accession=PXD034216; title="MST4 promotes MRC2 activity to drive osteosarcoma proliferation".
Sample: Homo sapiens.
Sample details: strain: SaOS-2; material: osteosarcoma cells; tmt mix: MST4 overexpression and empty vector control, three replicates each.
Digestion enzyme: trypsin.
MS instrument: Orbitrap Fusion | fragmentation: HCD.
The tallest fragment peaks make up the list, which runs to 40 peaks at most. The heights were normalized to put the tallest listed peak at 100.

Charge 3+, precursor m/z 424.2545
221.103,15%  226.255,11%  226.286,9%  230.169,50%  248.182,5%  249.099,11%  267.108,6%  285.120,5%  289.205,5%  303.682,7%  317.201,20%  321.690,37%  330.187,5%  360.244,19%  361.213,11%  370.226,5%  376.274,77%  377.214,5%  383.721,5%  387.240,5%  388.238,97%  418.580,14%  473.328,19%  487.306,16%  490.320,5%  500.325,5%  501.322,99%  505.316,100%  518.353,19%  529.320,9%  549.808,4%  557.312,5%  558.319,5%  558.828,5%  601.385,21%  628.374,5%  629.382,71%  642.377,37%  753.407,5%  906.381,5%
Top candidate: (+229.16)-SALQHEK(+229.16)
Certainty: secure
Modifications: a TMT 6/10/11-plex tag on the N-terminus and a TMT 6/10/11-plex tag on K7; Formula: C50[13C]8H97N13[15N]2O16; Calculated monoisotopic mass: 1269.7447 Da; Precursor mass error: -2.4 ppm; Backbone bonds with an ion: 6 of 6; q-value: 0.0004; From protein: Clustered mitochondria protein homolog (CLUH, O75153); Position in protein: 1164-1170; Precursor neutral mass: 1269.742 Da
Peak annotations: whole tag = 230.169; int(HE-H2O) = 249.099; int(HE) = 267.108; a1+ = 289.205; b1+ = 317.201; y3++ = 321.690; a2+ = 360.244; b2-H2O+ = 370.226; y1+ = 376.274; b5++ = 383.721; b2+ = 388.238; prec-NH3+++ = 418.580; a3+ = 473.328; y2-H2O+ = 487.306; b3+ = 501.322; y2+ = 505.316; a4+ = 601.385; b4+ = 629.382; y3+ = 642.377; y4-NH3+ = 753.407